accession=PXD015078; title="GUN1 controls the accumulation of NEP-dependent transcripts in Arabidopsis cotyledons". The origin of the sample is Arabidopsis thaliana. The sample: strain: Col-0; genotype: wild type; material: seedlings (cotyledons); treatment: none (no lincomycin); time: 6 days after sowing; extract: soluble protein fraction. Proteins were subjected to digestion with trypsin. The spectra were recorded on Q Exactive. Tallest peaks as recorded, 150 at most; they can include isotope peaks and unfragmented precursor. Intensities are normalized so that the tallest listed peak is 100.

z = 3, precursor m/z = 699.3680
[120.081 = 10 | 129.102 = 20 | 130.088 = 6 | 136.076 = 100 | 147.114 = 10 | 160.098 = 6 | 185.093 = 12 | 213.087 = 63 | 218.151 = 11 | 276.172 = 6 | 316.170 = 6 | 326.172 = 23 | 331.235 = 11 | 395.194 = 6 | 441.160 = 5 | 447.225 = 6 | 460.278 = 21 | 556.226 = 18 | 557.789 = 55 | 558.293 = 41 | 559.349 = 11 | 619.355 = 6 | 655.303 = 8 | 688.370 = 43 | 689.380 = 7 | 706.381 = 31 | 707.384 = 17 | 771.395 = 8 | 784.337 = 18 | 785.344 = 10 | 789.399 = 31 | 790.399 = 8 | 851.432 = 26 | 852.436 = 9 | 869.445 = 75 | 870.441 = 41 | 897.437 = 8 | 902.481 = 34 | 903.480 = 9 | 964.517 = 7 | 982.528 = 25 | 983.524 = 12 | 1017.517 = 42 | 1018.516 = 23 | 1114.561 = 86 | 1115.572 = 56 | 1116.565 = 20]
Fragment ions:
| m/z | ion |
|---|---|
| 147.114 | y1 +K |
| 218.151 | y2 +A |
| 331.235 | y3 +L |
| 460.278 | y4 +E |
| 559.349 | y5 +V |
| 789.399 | y7 +S[+27.9949]D |
| 902.481 | y8 +L |
| 1017.517 | y9 +D |
| 1114.561 | y10 +P |
| 557.789 | y10(2+) |
| 276.172 | b2 +KF |
| 619.355 | b5 +ETL |
| 706.381 | b6 +S |
| 869.445 | b7 +Y |
| 982.528 | b8 +L |
| 129.102 | y1-18 |
| 130.088 | y1-17 |
| 771.395 | y7-18 |
| 688.370 | b6-18 |
| 851.432 | b7-18 |
| 964.517 | b8-18 |
| 185.093 | int(PD-28) |
| 213.087 | int(PD) |
| 326.172 | int(LPD) |
| 556.226 | int(PDLS[+27.9949]D) |
| 120.081 | imm. F |
| 136.076 | imm. Y |
| 558.293 | y10(2+) 13C |
| 707.384 | b6 13C |
| 790.399 | y7 13C |
| 852.436 | b7-18 13C |
| 870.441 | b7 13C |
| 903.480 | y8 13C |
| 983.524 | b8 13C |
| 1018.516 | y9 13C |
| 1115.572 | y10 13C |
Hits:
1. KFETLSYLPDLS[+27.9949]DVELAK (good, 85%)
2. another sequence or form (speculative, 15%)
Modified residues: formylation on S12; Molecular formula: C96H150N20O32; Mass error: +4.6 ppm; Observed mass: 2095.082 Da